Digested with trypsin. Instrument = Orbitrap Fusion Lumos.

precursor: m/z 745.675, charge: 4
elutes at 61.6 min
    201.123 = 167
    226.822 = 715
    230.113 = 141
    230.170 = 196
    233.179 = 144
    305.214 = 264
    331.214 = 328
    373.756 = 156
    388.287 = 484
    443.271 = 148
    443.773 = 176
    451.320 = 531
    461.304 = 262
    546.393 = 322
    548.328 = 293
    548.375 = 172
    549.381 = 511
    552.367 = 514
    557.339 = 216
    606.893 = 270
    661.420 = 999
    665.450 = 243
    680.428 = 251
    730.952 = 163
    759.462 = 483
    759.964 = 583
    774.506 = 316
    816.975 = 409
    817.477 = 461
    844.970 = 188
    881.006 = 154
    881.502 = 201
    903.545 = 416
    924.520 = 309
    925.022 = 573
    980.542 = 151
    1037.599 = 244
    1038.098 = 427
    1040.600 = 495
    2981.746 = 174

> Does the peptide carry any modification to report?
Yes. Reportable: a TMTpro tag on K2, a TMTpro tag on K15 and a TMTpro tag on K18.

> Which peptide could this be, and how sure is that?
{"LK[+304.2071]DLETQSQDGTFDK[+304.2071]LTK[+304.2071]": "confident"}

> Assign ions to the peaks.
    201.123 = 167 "unknown"
    226.822 = 715 "unknown"
    230.113 = 141 "TQ internal"
    230.170 = 196 "unknown"
    233.179 = 144 "unknown"
    305.214 = 264 "intact tag"
    331.214 = 328 "b3++"
    373.756 = 156 "unknown"
    388.287 = 484 "unknown"
    443.271 = 148 "b5-H2O++"
    443.773 = 176 "unknown"
    451.320 = 531 "y1+"
    461.304 = 262 "unknown"
    546.393 = 322 "b2+"
    548.328 = 293 "unknown"
    548.375 = 172 "unknown"
    549.381 = 511 "y4++"
    552.367 = 514 "y2+"
    557.339 = 216 "unknown"
    606.893 = 270 "y5++"
    661.420 = 999 "b3+"
    665.450 = 243 "y3+"
    680.428 = 251 "y6++"
    730.952 = 163 "y7++"
    759.462 = 483 "y8++"
    759.964 = 583 "y8++ iso1"
    774.506 = 316 "b4+"
    816.975 = 409 "y9++"
    817.477 = 461 "y9++ iso1"
    844.970 = 188 "unknown"
    881.006 = 154 "y10++"
    881.502 = 201 "y10++ iso1"
    903.545 = 416 "b5+"
    924.520 = 309 "y11++"
    925.022 = 573 "y11++ iso1"
    980.542 = 151 "unknown"
    1037.599 = 244 "unknown"
    1038.098 = 427 "unknown"
    1040.600 = 495 "unknown"
    2981.746 = 174 "unknown"

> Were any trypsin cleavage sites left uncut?
missed=2; after K2 and K15.

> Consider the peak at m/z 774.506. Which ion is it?
The identity of the m/z 774.506 peak is b4+: the first 4 residues (LKDL), charge 1+.